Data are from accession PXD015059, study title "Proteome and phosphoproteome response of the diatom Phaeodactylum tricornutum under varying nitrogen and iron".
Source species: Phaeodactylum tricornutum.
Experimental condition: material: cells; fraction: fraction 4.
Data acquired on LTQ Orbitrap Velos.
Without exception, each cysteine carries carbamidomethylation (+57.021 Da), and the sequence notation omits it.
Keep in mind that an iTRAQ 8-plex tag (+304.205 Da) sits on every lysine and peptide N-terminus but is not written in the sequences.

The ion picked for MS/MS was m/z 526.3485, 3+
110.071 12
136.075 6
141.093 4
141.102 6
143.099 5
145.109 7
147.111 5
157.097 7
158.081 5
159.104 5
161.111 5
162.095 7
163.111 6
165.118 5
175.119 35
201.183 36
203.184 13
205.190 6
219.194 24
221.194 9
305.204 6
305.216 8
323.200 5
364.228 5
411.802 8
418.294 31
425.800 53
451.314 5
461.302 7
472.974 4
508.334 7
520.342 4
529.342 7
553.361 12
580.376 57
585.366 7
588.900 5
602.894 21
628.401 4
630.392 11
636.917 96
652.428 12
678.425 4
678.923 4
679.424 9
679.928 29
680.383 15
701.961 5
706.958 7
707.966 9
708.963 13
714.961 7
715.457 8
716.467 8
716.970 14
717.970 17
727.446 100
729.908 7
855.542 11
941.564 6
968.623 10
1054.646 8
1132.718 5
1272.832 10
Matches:
- IKPTGVVVR - 99%
Mods: only the fixed ones
Formula: C58[13C]14H129N19[15N]2O17
Calculated mass: 1576.0286 Da
Precursor mass error: -3.1 ppm
Share of listed intensity explained: 41%
Bonds covered: 8 of 8
Measured neutral mass: 1576.024 Da
Order not shown by the fragments: none
Peak labels: 175.12 [y1], 529.34 [y5], 630.39 [y6], 727.45 [y7], 364.23 [y7^2], 580.38 [y8^2], 418.29 [b1], 425.80 [b2^2], 553.36 [b5^2], 602.89 [b6^2], 652.43 [b7^2], 701.96 [b8^2], 520.34 [p-H2O^3], 305.22 [tag ion]